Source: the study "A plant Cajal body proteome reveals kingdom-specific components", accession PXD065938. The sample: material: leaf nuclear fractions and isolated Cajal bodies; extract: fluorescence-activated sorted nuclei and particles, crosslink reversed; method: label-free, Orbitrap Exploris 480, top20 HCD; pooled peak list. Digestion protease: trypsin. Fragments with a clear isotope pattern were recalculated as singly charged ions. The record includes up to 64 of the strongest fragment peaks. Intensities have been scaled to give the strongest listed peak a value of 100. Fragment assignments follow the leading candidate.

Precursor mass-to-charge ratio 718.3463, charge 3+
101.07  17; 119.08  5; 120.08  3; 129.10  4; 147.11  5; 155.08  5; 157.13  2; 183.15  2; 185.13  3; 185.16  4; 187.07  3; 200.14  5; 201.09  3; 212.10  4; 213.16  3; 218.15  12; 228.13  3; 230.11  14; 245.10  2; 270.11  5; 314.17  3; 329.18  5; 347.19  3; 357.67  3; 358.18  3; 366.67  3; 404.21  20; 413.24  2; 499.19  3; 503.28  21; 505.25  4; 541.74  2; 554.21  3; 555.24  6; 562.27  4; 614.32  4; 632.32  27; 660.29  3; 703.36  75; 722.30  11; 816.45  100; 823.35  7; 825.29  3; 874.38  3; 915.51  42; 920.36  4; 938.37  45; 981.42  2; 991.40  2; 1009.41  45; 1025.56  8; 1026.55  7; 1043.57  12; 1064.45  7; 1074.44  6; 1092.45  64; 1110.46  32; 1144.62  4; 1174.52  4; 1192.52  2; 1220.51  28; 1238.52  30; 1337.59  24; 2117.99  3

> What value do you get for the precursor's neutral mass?
Evaluating 3 × (m/z − 1.00728) gives 2152.017 Da.

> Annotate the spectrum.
{"y1": 147.11, "y2": 218.15, "y3": 347.19, "y4": 404.21, "y5": 503.28, "y6": 632.32, "y7": 703.36, "y8": 816.45, "y9": 915.51, "y10": 1043.57, "y11": 1144.62, "b3": 358.18, "b4": 505.25, "b5": 562.27, "b6": 722.30, "b7": 823.35, "b8": 938.37, "b9": 1009.41, "b10": 1110.46, "b11": 1238.52, "b12": 1337.59, "y1-H2O": 129.10, "y2-H2O": 200.14, "y3-H2O": 329.18, "y6-H2O": 614.32, "y10-H2O": 1025.56, "y10-NH3": 1026.55, "b8-CH4SO": 874.38, "b8-H2O": 920.36, "b9-H2O": 991.40, "b10-H2O": 1092.45, "b11-CH4SO": 1174.52, "b11-H2O": 1220.51, "a2": 183.15, "a9": 981.42, "int(LA-CO)": 157.13, "int(LA)": 185.13, "int(VL-CO)": 185.16, "int(DA)": 187.07, "int(AE)": 201.09, "int(TQ-H2O)": 212.10, "int(VL)": 213.16, "int(QV)": 228.13, "int(TQ)": 230.11, "int(PM[Oxidation])": 245.10, "int(LAE)": 314.17, "int(VLAE)": 413.24, "immonium Q": 101.07, "immonium F": 120.08}

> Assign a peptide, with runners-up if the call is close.
LPM[Oxidation]FGC[Carbamidomethyl]TDATQVLAEVGEAK (high, 95%)

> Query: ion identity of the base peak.
m/z 816.45 is assigned as y8, that is, the last 8 residues (LAEVGEAK), charge 1+.

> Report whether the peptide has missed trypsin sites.
None.

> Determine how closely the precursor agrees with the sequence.
The theoretical value, m/z 718.3466, yields a relative error of -0.5 ppm.